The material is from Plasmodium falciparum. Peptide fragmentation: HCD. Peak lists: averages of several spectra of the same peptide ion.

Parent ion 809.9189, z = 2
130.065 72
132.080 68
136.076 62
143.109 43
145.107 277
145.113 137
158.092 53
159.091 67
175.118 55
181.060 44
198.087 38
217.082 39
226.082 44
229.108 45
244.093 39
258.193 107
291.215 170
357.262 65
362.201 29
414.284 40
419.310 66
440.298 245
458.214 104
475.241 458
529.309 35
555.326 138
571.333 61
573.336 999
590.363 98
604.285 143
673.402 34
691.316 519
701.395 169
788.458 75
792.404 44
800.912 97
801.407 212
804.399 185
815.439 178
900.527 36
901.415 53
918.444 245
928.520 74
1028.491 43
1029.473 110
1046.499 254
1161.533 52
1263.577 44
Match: [iTRAQ4plex]-LVTDQNISENWR (almost certain)
Modified residues: an iTRAQ 4-plex tag on the N-terminus; Formula: C67[13C]3H111N20[15N]O23; Calculated mass: 1617.8233 Da; Stretches of unproven order: N10-W11
Ion assignments: 145.107 is tag ion; 158.092 is y1-NH3; 159.091 is W immonium; 175.118 is y1; 217.082 is internal TD; 244.093 is internal DQ; 258.193 is b1; 357.262 is b2; 440.298 is b3-H2O; 458.214 is y3-NH3; 475.241 is y3; 555.326 is b4-H2O; 573.336 is b4; 604.285 is y4; 673.402 is a5; 691.316 is y5; 701.395 is b5; 800.912 is parent-H2O++; 801.407 is parent-NH3++; 804.399 is y6; 815.439 is b6; 900.527 is a7; 901.415 is y7-NH3; 918.444 is y7; 928.520 is b7; 1028.491 is y8-H2O; 1029.473 is y8-NH3; 1046.499 is y8; 1161.533 is y9